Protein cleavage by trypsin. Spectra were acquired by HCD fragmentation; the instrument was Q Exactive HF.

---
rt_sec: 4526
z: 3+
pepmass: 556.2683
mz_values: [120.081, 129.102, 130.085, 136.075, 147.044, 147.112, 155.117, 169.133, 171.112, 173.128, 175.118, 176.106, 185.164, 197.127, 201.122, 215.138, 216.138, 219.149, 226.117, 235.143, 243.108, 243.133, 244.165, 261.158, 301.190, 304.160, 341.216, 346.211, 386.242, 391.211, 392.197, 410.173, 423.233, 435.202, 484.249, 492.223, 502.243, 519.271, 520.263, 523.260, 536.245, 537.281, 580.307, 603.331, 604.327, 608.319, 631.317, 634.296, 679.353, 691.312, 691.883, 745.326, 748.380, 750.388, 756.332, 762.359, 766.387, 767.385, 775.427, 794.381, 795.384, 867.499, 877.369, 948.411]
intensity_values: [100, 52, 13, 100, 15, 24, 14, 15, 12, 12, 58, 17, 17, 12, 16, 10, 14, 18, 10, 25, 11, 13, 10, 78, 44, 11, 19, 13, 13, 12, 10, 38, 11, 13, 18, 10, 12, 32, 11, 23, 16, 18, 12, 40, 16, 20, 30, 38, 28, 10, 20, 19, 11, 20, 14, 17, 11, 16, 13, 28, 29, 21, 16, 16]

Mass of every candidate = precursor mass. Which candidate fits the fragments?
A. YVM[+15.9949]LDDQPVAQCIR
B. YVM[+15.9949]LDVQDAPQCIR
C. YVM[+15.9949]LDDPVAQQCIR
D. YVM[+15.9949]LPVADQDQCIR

D. b and y ions that find a matching peak: 5 for A, 5 for B, 5 for C and 9 for D.

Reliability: 99%
Assigned peaks:
136.075  Imm-Y
175.118  y1
634.296  y5
410.173  b3
519.271  y4
235.143  a2
523.260  b4
745.326  y6-NH3
762.359  y6
877.369  y7
948.411  y8
502.243  y4-NH3
391.211  y3
Likely co-fragmented peptide: TRPEFYLNSYMNK/3 at m/z 554.94, with y1 147.112, y3 392.197, b4 484.249, b5 631.317, y6 756.332, b6 794.381